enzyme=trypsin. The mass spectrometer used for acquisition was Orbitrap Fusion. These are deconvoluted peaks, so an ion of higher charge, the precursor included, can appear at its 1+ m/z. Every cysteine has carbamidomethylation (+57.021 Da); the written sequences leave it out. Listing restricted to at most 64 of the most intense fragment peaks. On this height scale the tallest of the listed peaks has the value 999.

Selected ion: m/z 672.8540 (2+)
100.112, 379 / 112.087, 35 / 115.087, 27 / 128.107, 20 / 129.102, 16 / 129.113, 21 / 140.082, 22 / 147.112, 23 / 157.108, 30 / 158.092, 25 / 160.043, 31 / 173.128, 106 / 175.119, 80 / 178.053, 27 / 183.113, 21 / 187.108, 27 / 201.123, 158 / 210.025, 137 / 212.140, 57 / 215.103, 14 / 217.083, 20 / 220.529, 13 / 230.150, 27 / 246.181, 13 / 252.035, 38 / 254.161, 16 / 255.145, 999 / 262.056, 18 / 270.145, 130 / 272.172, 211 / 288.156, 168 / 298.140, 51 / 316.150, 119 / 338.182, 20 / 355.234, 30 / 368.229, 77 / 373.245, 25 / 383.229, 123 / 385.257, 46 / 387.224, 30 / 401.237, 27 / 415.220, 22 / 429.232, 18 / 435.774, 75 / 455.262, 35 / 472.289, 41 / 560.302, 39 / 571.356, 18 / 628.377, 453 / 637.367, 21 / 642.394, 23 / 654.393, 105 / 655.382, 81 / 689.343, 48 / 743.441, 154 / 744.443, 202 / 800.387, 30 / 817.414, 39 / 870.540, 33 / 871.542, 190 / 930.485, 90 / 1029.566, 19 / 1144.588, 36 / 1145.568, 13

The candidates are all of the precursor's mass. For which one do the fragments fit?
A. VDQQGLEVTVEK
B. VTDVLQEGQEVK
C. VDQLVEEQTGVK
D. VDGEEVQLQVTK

B, namely VTDVLQEGQEVK.

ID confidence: 99%
Peak annotations:
m/z 147.112: y(1)
m/z 246.181: y(2)
m/z 560.302: y(5)
m/z 689.343: y(6)
m/z 817.414: y(7)
m/z 930.485: y(8)
m/z 1029.566: y(9)
m/z 1144.588: y(10)
m/z 201.123: b(2)
m/z 316.150: b(3)
m/z 415.220: b(4)
m/z 129.102: y(1)-H2O
m/z 800.387: y(7)-NH3
m/z 183.113: b(2)-H2O
m/z 298.140: b(3)-H2O
m/z 173.128: a(2)
m/z 288.156: a(3)
m/z 387.224: a(4)